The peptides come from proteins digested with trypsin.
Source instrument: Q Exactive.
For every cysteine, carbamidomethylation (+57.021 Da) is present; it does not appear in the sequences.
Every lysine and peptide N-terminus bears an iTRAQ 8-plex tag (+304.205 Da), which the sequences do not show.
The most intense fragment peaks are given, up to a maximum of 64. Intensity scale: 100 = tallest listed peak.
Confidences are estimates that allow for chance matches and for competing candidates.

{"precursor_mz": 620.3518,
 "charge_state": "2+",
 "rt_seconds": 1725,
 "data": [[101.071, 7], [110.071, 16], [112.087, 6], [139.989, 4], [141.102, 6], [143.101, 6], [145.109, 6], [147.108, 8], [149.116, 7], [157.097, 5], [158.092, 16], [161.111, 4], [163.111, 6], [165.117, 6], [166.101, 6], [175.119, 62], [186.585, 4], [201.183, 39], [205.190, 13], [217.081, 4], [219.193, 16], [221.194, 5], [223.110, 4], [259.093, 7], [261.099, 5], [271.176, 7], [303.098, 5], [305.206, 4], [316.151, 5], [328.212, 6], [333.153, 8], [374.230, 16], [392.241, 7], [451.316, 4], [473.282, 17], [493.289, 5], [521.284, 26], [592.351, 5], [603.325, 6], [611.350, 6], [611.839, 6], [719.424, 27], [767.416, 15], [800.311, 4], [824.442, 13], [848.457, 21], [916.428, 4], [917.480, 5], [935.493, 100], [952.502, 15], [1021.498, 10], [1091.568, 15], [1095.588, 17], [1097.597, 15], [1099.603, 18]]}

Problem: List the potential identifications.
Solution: SEVFGQLR
Confidence: fairly high, 95%

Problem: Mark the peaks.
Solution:
175.12 y1
719.42 y6
521.28 b2
848.46 y7
473.28 y4
158.09 y1-NH3
767.42 b4
952.50 b6
824.44 b5
333.15 int(FGQ)
271.18 y2-NH3
392.24 b1
101.07 Imm-Q
611.84 parent-NH3++
603.33 y5-NH3
611.35 parent-H2O++
112.09 Imm-R-NH3
592.35 a3
493.29 a2

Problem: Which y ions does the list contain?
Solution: y1, y4, y6 and y7.

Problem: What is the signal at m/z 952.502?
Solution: m/z 952.502 corresponds to b6, i.e. the first 6 residues (SEVFGQ), charge 1+.

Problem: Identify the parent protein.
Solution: Glucose-6-phosphate 1-dehydrogenase (G6PD, A0A140ZY63), residues 19 to 26.